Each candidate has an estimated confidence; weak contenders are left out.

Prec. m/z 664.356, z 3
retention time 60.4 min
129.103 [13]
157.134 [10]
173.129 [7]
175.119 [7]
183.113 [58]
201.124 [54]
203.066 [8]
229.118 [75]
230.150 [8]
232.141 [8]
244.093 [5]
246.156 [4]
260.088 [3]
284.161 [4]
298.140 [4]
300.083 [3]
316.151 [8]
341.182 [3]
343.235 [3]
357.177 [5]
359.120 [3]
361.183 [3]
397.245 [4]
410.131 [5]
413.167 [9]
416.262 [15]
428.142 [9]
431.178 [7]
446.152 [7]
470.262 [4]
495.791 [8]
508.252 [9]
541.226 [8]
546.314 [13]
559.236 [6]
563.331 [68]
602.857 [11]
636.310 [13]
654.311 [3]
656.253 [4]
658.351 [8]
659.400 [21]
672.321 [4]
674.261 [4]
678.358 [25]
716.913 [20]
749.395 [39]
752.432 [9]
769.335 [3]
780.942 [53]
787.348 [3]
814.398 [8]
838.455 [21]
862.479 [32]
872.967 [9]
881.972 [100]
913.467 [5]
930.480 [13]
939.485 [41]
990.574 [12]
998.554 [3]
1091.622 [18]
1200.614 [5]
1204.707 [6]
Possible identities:
* LDSDGADLLTKLLQFEGR (prob. 99%)
Modified residues: none
Monoisotopic mass: 1990.0371 Da
Matched intensity: 72%
Cleavages seen: 17 of 17
Source protein: Cyclin-dependent kinase 16 (CDK16, Q00536)
Measured neutral mass: 1990.046 Da
Stretches of unproven order: none
What each peak is:
129.103 [13] <unassigned>
157.134 [10] <unassigned>
173.129 [7] <unassigned>
175.119 [7] <y(1)>
183.113 [58] <unassigned>
201.124 [54] <a(2)>
203.066 [8] <int DS>
229.118 [75] <b(2)>
230.150 [8] <int TK>
232.141 [8] <y(2)>
244.093 [5] <int DGA>
246.156 [4] <unassigned>
260.088 [3] <int SDG>
284.161 [4] <unassigned>
298.140 [4] <b(3)-18>
300.083 [3] <unassigned>
316.151 [8] <b(3)>
341.182 [3] <unassigned>
343.235 [3] <int LTK>
357.177 [5] <int GADL>
359.120 [3] <int DGAD>
361.183 [3] <y(3)>
397.245 [4] <unassigned>
410.131 [5] <unassigned>
413.167 [9] <b(4)-18>
416.262 [15] <unassigned>
428.142 [9] <unassigned>
431.178 [7] <b(4)>
446.152 [7] <unassigned>
470.262 [4] <unassigned>
495.791 [8] <y(8)^2>
508.252 [9] <y(4)>
541.226 [8] <b(6)-18>
546.314 [13] <y(9)^2>
559.236 [6] <b(6)>
563.331 [68] <unassigned>
602.857 [11] <y(10)^2>
636.310 [13] <y(5)>
654.311 [3] <unassigned>
656.253 [4] <b(7)-18>
658.351 [8] <precursor-18^3>
659.400 [21] <y(11)^2>
672.321 [4] <unassigned>
674.261 [4] <b(7)>
678.358 [25] <unassigned>
716.913 [20] <y(12)^2>
749.395 [39] <y(6)>
752.432 [9] <y(13)^2>
769.335 [3] <b(8)-18>
780.942 [53] <y(14)^2>
787.348 [3] <b(8)>
814.398 [8] <unassigned>
838.455 [21] <y(15)^2>
862.479 [32] <y(7)>
872.967 [9] <y(16)-18^2>
881.972 [100] <y(16)^2>
913.467 [5] <unassigned>
930.480 [13] <y(17)-18^2>
939.485 [41] <y(17)^2>
990.574 [12] <y(8)>
998.554 [3] <unassigned>
1091.622 [18] <y(9)>
1200.614 [5] <unassigned>
1204.707 [6] <y(10)>

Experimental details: Sample species: Homo sapiens. Enzyme: trypsin. Fragmented using HCD.